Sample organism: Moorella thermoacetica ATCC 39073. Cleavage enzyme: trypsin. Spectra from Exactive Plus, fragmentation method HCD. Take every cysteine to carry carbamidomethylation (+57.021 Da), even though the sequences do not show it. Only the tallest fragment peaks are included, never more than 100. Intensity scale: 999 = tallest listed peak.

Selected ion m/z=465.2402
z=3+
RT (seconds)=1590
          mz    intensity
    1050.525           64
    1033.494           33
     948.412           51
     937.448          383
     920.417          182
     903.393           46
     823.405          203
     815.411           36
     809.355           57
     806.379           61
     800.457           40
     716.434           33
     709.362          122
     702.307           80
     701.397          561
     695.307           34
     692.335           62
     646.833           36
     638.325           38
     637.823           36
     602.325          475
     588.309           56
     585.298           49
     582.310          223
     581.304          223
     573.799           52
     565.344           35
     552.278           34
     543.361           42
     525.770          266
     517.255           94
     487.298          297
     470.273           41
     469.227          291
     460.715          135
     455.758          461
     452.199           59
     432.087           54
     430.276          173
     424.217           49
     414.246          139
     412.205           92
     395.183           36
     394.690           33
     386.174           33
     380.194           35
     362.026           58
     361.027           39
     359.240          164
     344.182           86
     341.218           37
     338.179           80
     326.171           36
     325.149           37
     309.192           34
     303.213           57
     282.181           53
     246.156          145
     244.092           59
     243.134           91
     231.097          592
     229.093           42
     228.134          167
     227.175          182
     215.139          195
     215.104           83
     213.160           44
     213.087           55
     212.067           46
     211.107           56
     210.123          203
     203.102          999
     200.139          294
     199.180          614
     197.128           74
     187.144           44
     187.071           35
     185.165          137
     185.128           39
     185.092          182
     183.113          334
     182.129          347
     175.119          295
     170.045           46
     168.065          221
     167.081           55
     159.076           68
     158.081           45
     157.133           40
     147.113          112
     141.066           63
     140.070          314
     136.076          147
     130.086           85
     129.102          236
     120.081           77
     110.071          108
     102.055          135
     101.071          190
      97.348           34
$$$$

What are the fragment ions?
y1: 147.11
y2: 303.21
y4: 581.30
y5: 709.36
y6: 823.41
y6 2+: 412.21
y7: 937.45
y7 2+: 469.23
y8: 1050.53
y8 2+: 525.77
y9 2+: 582.31
y10 2+: 646.83
b2: 231.10
b3: 344.18
y1-H2O: 129.10
y1-NH3: 130.09
y5-NH3: 692.34
y6-NH3: 806.38
y7-NH3: 920.42
y7-NH3 2+: 460.72
y8-NH3 2+: 517.26
y9-NH3 2+: 573.80
y10-H2O 2+: 637.82
y10-NH3 2+: 638.33
b2-H2O: 213.09
b3-H2O: 326.17
a2: 203.10
internal LLN: 341.22
immonium Q: 101.07
immonium E: 102.06
immonium Y: 136.08

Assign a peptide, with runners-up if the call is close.
* TELLNNQDYRK: very strong, 99%

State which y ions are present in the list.
y1, y2, y4, y5, y6, y7, y8, y9 and y10.

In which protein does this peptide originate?
Hemerythrin HHE cation binding domain protein (Moth_1931, Q2RH59), residues 2 to 12; number of other genes with the same peptide: 3.